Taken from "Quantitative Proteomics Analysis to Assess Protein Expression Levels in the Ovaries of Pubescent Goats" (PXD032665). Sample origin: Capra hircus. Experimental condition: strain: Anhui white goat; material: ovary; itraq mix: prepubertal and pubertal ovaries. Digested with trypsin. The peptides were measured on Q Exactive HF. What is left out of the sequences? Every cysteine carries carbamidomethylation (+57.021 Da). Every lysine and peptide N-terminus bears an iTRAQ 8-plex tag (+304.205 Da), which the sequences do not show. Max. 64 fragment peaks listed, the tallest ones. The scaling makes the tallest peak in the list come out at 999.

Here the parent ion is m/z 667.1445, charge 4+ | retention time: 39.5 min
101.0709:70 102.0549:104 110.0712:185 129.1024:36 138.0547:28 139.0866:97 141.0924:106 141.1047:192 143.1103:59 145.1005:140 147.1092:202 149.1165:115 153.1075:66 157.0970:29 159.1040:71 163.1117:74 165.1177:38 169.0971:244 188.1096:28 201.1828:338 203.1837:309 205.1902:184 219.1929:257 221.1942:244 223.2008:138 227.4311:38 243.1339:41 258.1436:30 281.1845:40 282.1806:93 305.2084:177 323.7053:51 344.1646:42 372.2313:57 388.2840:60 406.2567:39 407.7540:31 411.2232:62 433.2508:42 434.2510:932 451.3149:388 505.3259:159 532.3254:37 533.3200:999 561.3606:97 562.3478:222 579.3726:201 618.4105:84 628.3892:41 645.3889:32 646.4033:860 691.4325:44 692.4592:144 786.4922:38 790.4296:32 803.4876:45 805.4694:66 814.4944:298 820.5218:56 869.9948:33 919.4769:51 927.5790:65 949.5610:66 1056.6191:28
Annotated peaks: 451.3149 = y1; 579.3726 = y2; 692.4592 = y3; 820.5218 = y4; 949.5610 = y5; 691.4325 = y6(2+); 805.4694 = y8(2+); 869.9948 = y9(2+); 434.2510 = b1; 533.3200 = b2; 646.4033 = b3; 814.4944 = b5; 927.5790 = b6; 1056.6191 = b7; 561.3606 = y2-H2O; 562.3478 = y2-NH3; 803.4876 = y4-NH3; 628.3892 = b3-H2O; 406.2567 = a1; 505.3259 = a2; 618.4105 = a3; 169.0971 = internal PA; 243.1339 = internal LE; 282.1806 = internal LPA; 411.2232 = internal PALE; 790.4296 = internal ENNK; 101.0709 = imm. Q; 102.0549 = imm. E; 305.2084 = whole tag
Candidate peptides:
- EVLPALENNKEQIQK (almost certain, 99%)
Calculated monoisotopic mass: 2664.5578 Da
Explained intensity: 62%
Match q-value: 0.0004
Precursor neutral mass: 2664.549 Da